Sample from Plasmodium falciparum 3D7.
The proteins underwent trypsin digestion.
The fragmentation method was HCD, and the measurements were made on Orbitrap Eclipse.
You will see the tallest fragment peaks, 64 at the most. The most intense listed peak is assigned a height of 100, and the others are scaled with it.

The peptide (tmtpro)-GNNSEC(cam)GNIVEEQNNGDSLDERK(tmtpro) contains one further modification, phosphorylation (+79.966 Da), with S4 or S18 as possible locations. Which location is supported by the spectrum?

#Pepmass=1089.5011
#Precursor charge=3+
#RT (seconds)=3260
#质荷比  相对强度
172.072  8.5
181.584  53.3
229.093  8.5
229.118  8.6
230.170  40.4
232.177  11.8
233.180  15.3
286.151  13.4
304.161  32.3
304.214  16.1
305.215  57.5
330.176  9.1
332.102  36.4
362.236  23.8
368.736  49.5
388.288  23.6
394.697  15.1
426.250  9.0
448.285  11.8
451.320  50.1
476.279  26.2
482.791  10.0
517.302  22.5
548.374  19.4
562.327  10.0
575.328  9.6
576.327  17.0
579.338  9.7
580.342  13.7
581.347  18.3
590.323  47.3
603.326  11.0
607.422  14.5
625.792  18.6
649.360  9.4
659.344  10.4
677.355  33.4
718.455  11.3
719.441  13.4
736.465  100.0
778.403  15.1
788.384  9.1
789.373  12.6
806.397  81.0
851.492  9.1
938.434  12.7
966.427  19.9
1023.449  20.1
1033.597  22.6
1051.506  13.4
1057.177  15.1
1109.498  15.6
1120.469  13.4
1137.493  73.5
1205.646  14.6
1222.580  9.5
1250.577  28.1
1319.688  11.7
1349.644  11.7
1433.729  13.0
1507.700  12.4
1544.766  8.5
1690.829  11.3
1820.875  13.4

The modification is located at S18, i.e. (tmtpro)-GNNSEC(cam)GNIVEEQNNGDS(ph)LDERK(tmtpro). The site that agrees with b(4) at 677.355, b(5) at 806.397 and b(8) at 1137.493 is S18 and not S4.

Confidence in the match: 99%
Identified fragments: 736.465 [y(3)] | 806.397 [b(5)] | 1137.493 [b(8)] | 305.215 [tag ion] | 451.320 [y(1)] | 368.736 [y(3)^2] | 590.323 [b(3)] | 332.102 [C(cam)GN internal] | 677.355 [b(4)] | 1250.577 [b(9)] | 476.279 [b(2)] | 362.236 [b(1)] | 1033.597 [y(6)-H3PO4] | 517.302 [y(6)-H3PO4^2] | 1023.449 [b(7)] | 966.427 [b(6)] | 304.214 [y(2)^2] | 1109.498 [a(8)] | 778.403 [a(5)] | 1205.646 [y(8)-H3PO4] | 607.422 [y(2)] | 286.151 [ER internal] | 719.441 [y(3)-NH3] | 1120.469 [b(8)-NH3] | 1433.729 [y(10)-H3PO4] | 938.434 [a(6)] | 789.373 [b(5)-NH3] | 448.285 [a(2)] | 1349.644 [b(10)] | 1319.688 [y(9)-H3PO4] | 718.455 [y(3)-H2O] | 1690.829 [y(12)-H3PO4] | 603.326 [y(8)-H3PO4^2] | 659.344 [b(4)-H2O] | 562.327 [a(3)] | 482.791 [y(5)^2] | 1222.580 [a(9)] | 649.360 [a(4)] | 788.384 [b(5)-H2O] | 851.492 [y(4)] | 426.250 [y(4)^2] | 229.118 [VE internal] | 229.093 [NN internal] | 172.072 [GN internal]